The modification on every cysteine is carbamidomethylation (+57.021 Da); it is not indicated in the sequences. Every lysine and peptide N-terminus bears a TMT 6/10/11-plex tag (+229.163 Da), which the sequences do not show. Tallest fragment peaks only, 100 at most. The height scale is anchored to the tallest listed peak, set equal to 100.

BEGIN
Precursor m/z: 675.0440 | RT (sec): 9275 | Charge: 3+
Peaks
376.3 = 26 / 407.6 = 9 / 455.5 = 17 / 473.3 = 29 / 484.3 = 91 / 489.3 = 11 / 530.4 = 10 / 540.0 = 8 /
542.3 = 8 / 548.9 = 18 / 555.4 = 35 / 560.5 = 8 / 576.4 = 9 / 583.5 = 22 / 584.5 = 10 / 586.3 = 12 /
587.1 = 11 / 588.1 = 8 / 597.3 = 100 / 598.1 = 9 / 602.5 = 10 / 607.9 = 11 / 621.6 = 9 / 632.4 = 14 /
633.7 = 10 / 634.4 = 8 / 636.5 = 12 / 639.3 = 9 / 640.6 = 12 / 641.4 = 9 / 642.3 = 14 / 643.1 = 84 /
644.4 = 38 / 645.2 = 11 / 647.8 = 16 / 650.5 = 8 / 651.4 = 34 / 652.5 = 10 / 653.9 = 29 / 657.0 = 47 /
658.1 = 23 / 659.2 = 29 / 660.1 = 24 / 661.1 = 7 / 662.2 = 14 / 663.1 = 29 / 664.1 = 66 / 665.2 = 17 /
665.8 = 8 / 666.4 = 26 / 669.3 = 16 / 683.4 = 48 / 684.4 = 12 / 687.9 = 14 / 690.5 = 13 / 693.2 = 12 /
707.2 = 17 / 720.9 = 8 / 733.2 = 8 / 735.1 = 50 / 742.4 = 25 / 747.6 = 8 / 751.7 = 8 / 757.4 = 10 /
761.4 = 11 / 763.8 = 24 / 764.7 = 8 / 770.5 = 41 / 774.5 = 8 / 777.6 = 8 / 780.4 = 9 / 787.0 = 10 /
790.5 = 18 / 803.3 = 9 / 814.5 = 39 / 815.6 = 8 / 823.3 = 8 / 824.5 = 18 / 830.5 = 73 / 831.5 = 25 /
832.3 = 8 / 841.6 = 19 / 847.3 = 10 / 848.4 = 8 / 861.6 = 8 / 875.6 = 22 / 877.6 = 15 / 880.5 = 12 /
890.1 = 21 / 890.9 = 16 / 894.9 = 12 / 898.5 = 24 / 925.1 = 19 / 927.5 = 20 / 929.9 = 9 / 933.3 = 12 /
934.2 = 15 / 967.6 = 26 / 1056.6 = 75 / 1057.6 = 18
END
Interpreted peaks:
b9^2+ 597.3
y4 484.3
b8 1056.6
y7 830.5
b11^2+ 735.1
y6 683.4
b12^2+ 770.5
b6 814.5
b4 644.4
y5 555.4
y6-17 666.4
y8 967.6
y7 M+1 831.5
b14^2+ 875.6
b7 927.5
b15^2+ 925.1
b8 M+1 1057.6
y9^2+ 548.9
y12^2+ 690.5
y6 M+1 684.4
b4 M+1 645.2
b5 757.4
b6 M+1 815.6
y9-18^2+ 540.0
Matches:
1) S[Formyl]LGELGLEHFQAPLVR	very likely, 85%
Molecular formula: C89[13C]4H148N23[15N]O26
Precursor error: +0.0 ppm
Matched intensity: 41%
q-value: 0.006
Protein match: Opioid growth factor receptor (OGFR, Q9NZT2)
Protein positions: 219-234
Organism: Homo sapiens
Measured neutral mass: 2022.110 Da
Order taken from the database: S1-E4, P13-L14

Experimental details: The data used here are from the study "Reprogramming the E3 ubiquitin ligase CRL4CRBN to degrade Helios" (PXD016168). organism=Homo sapiens. Experimental condition: run type: fraction series; strain: Jurkat; material: cells; health: T-cell acute lymphoblastic leukemia cell line; time: 4 hours; tmt channels: vehicle (DMSO) x3, ALV1 1 µM, ALV2 1 µM; fraction: 2. Enzyme used for proteolysis: trypsin. Run on Orbitrap Fusion Lumos, fragmented with CID. MS2 resolution: low (0.5 m/z tolerance).